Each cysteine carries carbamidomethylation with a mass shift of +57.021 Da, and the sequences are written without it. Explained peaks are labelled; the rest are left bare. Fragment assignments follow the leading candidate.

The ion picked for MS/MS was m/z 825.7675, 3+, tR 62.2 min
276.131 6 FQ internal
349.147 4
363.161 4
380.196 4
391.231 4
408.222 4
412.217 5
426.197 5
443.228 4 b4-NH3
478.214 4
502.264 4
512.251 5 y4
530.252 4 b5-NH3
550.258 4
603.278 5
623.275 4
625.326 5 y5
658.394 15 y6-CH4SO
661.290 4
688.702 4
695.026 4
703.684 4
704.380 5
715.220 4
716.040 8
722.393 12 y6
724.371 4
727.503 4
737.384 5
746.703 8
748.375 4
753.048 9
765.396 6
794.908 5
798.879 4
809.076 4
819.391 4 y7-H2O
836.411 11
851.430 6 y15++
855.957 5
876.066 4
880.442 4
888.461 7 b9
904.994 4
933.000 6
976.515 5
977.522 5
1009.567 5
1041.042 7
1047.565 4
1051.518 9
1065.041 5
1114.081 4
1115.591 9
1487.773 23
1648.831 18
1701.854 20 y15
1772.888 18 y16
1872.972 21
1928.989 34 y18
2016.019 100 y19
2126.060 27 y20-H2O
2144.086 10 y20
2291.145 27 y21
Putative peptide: AIFQSGVANTPSHSIKDPLM[+15.9949]FAK
Match probability: 90%
Chemical formula: C111H175N29O33S | Monoisotopic mass: 2474.2628 Da | Error: +7.2 ppm | Share of listed intensity explained: 52% | Observed mass: 2474.281 Da

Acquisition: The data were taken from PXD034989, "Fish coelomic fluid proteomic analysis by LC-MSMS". enzyme=trypsin. Spectrometer: timsTOF Pro.